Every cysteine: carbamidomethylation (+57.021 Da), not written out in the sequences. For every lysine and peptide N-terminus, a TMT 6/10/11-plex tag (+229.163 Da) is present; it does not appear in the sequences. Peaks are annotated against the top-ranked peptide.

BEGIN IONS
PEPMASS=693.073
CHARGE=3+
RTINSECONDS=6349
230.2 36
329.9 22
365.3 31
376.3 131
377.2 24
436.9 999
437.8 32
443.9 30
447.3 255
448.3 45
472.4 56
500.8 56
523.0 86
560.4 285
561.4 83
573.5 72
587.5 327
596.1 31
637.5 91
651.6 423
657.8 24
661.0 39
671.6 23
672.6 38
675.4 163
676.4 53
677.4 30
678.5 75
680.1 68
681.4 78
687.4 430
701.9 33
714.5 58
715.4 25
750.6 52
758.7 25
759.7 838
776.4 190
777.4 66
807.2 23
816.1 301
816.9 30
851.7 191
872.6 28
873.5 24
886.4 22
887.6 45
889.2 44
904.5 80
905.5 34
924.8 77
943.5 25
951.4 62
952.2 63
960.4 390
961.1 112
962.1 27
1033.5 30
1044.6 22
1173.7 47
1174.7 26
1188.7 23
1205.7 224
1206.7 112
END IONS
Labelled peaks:
376.3	y1
447.3	y2
560.4	y3
675.4	y4
776.4	y5
904.5	y6
1033.5	y7
1205.7	y9
661.0	y10 2+
889.2	y12 2+
872.6	b4
436.9	b4 2+
943.5	b5
472.4	b5 2+
1044.6	b6
523.0	b6 2+
1173.7	b7
587.5	b7 2+
651.6	b8 2+
759.7	b10 2+
816.1	b11 2+
851.7	b12 2+
687.4	p-H2O 3+
377.2	y1 M+1
448.3	y2 M+1
561.4	y3 M+1
676.4	y4 M+1
777.4	y5 M+1
905.5	y6 M+1
1174.7	b7 M+1
1206.7	y9 M+1
Sequence: AKVDATEQTDLAK (prob. 0.99)
Modifications: only the fixed ones
Chemical formula: C82[13C]12H160N19[15N]3O29
Matched intensity: 76%
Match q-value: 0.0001
Protein match: Protein disulfide-isomerase A4 (Pdia4, P38659)
Residues: 231-243
Taxon: Rattus norvegicus
Measured neutral mass: 2076.197 Da
Peptide ends: one end was not made by the enzyme

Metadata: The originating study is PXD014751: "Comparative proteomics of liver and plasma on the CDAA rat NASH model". The origin of the sample is Rattus norvegicus. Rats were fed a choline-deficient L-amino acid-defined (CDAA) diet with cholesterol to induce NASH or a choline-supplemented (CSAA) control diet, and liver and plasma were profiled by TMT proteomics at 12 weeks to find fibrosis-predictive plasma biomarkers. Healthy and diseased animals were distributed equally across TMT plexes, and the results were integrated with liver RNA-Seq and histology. Sample conditions: strain: Han Wistar (RjHan:WI); time: 12 weeks on diet; diet: CDAA and CSAA animals mixed in one TMT plex. The protein sample was treated with trypsin for digestion. How were the spectra acquired? On Orbitrap Fusion Lumos, using CID. Low-resolution MS/MS; allow 0.5 m/z on fragment masses.